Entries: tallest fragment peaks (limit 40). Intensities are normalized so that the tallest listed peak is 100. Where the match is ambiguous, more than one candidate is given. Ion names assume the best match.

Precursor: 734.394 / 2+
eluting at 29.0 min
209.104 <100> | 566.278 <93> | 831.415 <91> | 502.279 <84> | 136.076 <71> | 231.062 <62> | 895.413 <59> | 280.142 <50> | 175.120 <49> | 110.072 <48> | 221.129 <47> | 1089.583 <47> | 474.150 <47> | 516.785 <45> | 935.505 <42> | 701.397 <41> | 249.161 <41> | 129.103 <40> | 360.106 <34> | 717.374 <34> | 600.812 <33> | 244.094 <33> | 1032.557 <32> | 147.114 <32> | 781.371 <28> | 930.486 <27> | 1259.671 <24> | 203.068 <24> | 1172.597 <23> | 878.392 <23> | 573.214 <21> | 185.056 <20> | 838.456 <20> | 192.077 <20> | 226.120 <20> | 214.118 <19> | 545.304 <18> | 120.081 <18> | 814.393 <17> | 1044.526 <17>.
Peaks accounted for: 147.114 y(1) +K, 1259.671 y(12), 209.104 b(2) +AH, 280.142 b(3) +A, 129.103 y(1)-H2O, 878.392 b(9)-H2O, 110.072 imm(H)
Ranking:
1) AHALDTGETVNVLK (prob. 60%)
Precursor neutral mass: 1466.773 Da
Likely also present: DDENVNSQPFM(ox)R, 2+, precursor 734.31. Ions: 175.120 y(1), 231.062 b(2), 360.106 b(3), 474.150 b(4), 566.278 y(4), 573.214 b(5), 781.371 y(6), 895.413 y(7)

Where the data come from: The protein sample was treated with trypsin for digestion. Fragmentation by HCD.